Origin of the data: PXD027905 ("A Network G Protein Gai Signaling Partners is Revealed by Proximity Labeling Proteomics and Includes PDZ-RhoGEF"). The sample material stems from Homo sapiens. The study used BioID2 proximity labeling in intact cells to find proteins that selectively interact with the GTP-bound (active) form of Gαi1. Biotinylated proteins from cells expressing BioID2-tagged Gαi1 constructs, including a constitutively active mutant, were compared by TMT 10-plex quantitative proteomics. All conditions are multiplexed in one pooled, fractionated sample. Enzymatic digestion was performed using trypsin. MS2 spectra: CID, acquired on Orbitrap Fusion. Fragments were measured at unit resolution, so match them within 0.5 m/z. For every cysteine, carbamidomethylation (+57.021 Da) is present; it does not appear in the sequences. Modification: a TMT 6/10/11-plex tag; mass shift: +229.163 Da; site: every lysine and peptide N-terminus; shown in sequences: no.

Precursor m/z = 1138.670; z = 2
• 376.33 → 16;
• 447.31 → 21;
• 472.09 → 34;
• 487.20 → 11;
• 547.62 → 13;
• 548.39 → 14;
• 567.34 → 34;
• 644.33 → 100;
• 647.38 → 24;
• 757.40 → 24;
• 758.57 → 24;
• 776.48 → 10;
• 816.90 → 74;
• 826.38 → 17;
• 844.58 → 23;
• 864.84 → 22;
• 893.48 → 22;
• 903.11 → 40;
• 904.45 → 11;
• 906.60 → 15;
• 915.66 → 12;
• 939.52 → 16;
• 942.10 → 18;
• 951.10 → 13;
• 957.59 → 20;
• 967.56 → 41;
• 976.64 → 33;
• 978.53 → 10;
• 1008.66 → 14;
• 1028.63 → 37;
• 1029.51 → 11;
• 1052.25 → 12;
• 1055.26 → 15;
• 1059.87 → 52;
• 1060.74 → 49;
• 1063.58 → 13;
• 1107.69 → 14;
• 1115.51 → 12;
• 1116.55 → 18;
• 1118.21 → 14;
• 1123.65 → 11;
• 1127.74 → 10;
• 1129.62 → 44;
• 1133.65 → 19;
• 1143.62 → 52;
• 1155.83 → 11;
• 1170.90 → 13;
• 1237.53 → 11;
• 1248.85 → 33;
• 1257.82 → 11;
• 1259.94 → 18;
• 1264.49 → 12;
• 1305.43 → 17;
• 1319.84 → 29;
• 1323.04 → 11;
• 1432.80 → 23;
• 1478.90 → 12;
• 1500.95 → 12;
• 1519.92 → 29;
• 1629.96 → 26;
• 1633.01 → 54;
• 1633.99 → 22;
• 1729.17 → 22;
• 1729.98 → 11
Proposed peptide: LEGDLSLADKEVTAK, firm, 99%
PTMs: only the fixed ones
Molecular formula: C92[13C]12H177N20[15N]3O32
Bonds covered: 13 of 14
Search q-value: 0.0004
Taxon: Homo sapiens
Neutral mass: 2275.325 Da
Residues the ladder does not order: G3-D4
Explained peaks:
  376.33 y(1)
  447.31 y(2)
  548.39 y(3)
  644.33 b(4)
  647.38 y(4)
  757.40 b(5)
  776.48 y(5)
  816.90 y(11)^2+
  826.38 b(6)-H2O
  844.58 b(6)
  903.11 y(13)^2+
  915.66 b(13)^2+
  939.52 b(7)-H2O
  951.10 b(14)^2+
  957.59 b(7)
  967.56 y(14)^2+
  1028.63 b(8)
  1029.51 b(8) iso1
  1129.62 prec-H2O^2+
  1133.65 y(6)
  1143.62 b(9)
  1248.85 y(7)
  1319.84 y(8)
  1432.80 y(9)
  1500.95 b(10)
  1519.92 y(10)
  1629.96 b(11)
  1633.01 y(11)
  1633.99 y(11) iso1